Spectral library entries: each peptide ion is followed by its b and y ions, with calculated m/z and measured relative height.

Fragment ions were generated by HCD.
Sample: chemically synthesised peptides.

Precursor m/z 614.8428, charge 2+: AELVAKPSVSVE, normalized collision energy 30
{201.087, 10000} [b2] / {314.171, 8101} [b3] / {148.060, 5801} [y1] /
{816.446, 5400} [y8] / {617.314, 4399} [y6] / {915.515, 3799} [y9] /
{247.129, 3601} [y2] / {982.557, 2800} [b10] / {413.239, 2600} [b4] /
{745.409, 2000} [y7] / {1028.599, 2000} [y10] / {484.277, 1700} [b5] /
{895.525, 1200} [b9] / {1081.625, 800} [b11] / {579.324, 600} [y11++] /
{612.372, 500} [b6] / {491.782, 300} [b10++] / {796.456, 300} [b8] /
{433.229, 100} [y4] / {520.261, 100} [y5]

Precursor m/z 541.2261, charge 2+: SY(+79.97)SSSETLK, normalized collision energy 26
{751.383, 10000} [y7] / {331.069, 6699} [b2] / {664.351, 2200} [y6] /
{418.101, 1300} [b3] / {147.113, 1200} [y1] / {577.319, 1100} [y5] /
{994.413, 1000} [y8] / {361.245, 700} [y3] / {260.197, 600} [y2] /
{490.287, 400} [y4] / {505.133, 200} [b4] / {822.255, 200} [b7] /
{497.710, 100} [y8++]

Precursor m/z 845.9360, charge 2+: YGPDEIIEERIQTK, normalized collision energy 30
{735.894, 10000} [y12++] / {1016.573, 7402} [y8] / {764.404, 6201} [y13++] /
{903.489, 4900} [y7] / {1129.658, 3999} [y9] / {774.447, 2900} [y6] /
{629.854, 2000} [y10++] / {675.298, 1801} [b6] / {248.160, 1700} [y2] /
{433.172, 1700} [b4] / {562.214, 1700} [b5] / {645.404, 1600} [y5] /
{1258.700, 1600} [y10] / {1443.711, 1300} [b12] / {147.113, 1100} [y1] /
{1373.727, 900} [y11] / {788.383, 800} [b7] / {1315.653, 700} [b11] /
{221.092, 600} [b2] / {722.359, 600} [b12++] / {772.883, 600} [b13++] /
{376.219, 300} [y3] / {489.303, 300} [y4] / {917.425, 300} [b8] /
{1202.569, 300} [b10] / {1470.780, 300} [y12] / {601.788, 200} [b10++]